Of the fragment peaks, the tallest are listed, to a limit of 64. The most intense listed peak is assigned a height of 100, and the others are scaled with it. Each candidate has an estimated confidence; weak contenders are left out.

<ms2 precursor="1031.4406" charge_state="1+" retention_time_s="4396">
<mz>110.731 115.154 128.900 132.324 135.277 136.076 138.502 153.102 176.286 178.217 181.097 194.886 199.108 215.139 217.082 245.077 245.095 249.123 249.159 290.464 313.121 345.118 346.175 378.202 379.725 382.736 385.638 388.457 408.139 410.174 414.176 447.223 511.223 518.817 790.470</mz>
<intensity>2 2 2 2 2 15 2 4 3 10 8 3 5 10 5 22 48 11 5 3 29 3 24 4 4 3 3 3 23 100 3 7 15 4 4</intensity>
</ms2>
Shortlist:
- DEYITPM(ox)F - very high
Modifications: oxidation on M7
Calculated monoisotopic mass: 1030.4317 Da
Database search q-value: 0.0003
From protein: Bile acid receptor (NR1H4, Q96RI1)
Stretches of unproven order: D1-E2, M7-F8
Assigned peaks: 136.076 [Imm-Y], 181.097 [internal-TP-H2O], 199.108 [internal-TP], 215.139 [internal-IT], 217.082 [a2], 245.077 [b2], 245.095 [internal-PM(ox)], 249.123 [y2-CH4SO], 313.121 [y2], 346.175 [y3-CH4SO], 378.202 [internal-YIT], 408.139 [b3], 410.174 [y3], 447.223 [y4-CH4SO], 511.223 [y4]

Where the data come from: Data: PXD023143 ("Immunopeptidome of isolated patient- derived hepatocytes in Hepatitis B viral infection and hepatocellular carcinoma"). Sample species: Homo sapiens. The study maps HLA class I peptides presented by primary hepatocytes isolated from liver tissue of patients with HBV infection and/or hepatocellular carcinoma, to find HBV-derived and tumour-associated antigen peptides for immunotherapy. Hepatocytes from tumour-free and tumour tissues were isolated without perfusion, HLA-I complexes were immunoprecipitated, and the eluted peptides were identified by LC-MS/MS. Sample details: extract: HLA-I bound peptides (immunoprecipitation). Note that the peptides were measured with no protease digestion. Peptides were fragmented with HCD and the spectra were recorded on Orbitrap Fusion Lumos.